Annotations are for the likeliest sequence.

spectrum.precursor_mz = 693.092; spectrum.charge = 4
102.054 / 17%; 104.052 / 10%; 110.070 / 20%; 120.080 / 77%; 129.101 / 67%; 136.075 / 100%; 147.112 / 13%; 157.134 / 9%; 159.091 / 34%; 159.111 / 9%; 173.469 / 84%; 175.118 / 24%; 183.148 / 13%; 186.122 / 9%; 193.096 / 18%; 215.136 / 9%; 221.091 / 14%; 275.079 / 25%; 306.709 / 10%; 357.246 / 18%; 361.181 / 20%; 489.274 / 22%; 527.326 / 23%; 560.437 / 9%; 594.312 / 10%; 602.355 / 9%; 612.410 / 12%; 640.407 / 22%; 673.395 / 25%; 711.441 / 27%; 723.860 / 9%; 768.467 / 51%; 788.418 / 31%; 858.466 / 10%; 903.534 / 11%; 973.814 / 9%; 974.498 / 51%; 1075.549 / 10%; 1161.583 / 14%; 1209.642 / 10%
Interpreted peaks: {"136.075": "imm(Y)", "120.080": "imm(F)", "768.467": "b8", "974.498": "y8", "159.091": "imm(W)", "788.418": "y7", "711.441": "b7", "275.079": "internal NC[Carbamidomethyl]", "673.395": "y6", "175.118": "y1", "527.326": "b5", "640.407": "b6", "489.274": "y4", "361.181": "y3", "193.096": "internal GY-28", "1161.583": "b11", "221.091": "internal GY", "594.312": "y10(2+)", "602.355": "y5"}
Interpretation: SGRLLLAGYDDFNC[Carbamidomethyl]NVWDALKADR (0.99)
Calculated monoisotopic mass: 2768.3340 Da
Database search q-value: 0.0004
Protein match: Guanine nucleotide-binding protein G(I)/G(S)/G(T) subunit beta-1 (GNB1, P62873)
Species: Homo sapiens

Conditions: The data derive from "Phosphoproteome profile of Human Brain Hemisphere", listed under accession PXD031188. The sample derives from Homo sapiens. Conditions of this sample: material: brain, cerebellar vermis; hemisphere: left; extract: TiO2 phosphopeptide enrichment. Protease: trypsin. Data were collected with HCD fragmentation on Orbitrap Fusion.